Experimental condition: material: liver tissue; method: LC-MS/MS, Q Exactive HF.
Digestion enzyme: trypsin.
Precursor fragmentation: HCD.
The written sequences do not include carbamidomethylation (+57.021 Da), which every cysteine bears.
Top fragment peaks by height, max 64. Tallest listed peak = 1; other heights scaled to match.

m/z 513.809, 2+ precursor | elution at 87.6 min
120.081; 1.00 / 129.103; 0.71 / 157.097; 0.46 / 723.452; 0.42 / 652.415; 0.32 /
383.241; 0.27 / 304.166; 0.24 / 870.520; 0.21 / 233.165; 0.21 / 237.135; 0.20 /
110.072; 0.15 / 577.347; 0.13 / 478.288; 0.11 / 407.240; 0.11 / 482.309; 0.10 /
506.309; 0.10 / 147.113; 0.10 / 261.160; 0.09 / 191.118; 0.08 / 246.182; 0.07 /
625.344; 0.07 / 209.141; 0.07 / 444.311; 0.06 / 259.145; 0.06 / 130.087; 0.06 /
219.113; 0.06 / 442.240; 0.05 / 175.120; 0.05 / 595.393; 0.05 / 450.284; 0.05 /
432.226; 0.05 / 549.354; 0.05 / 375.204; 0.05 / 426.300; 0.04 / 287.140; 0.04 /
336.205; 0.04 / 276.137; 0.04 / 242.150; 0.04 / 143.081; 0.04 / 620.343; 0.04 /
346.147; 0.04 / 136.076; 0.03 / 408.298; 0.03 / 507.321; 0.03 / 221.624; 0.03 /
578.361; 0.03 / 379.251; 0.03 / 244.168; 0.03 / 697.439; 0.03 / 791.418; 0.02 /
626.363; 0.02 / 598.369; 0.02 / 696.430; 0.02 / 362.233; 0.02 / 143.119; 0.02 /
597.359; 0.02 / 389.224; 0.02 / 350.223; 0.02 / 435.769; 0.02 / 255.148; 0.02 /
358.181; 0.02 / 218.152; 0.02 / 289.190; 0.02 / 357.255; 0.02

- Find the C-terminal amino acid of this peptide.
  K = lysine.

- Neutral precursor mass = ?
  1025.603 Da, obtained as 2 × (m/z − 1.00728).

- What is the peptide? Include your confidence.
  (carb)-LFAGLVHVK
Chance of being right: 0.99

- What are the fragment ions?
  immonium F = 120.081, a1 = 129.103, b1 = 157.097, y7 = 723.452, y6 = 652.415, y3 = 383.241, b2 = 304.166, y8 = 870.520, internal VH = 237.135, immonium H = 110.072, internal GLVH = 407.240, y4 = 482.309, y1 = 147.113, internal FA-28 = 191.118, y2 = 246.182, internal VH-28 = 209.141, y1-17 = 130.087, internal FA = 219.113, y5 = 595.393, b4 = 432.226, b3 = 375.204, internal VHV = 336.205, internal FAG = 276.137, internal AGL = 242.150, b6-18 = 626.363, y7(2+) = 362.233, y8(2+) = 435.769

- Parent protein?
  Lambda-crystallin homolog (CRYL1, Q9Y2S2), residues 131 to 139.

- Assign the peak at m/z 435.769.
  The ion at m/z 435.769 is y8(2+), corresponding to the last 8 residues (FAGLVHVK), charge 2+.

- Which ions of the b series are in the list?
  b1, b2, b3 and b4.

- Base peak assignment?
  At m/z 120.081 the ion is immonium F, which denotes the immonium ion of phenylalanine.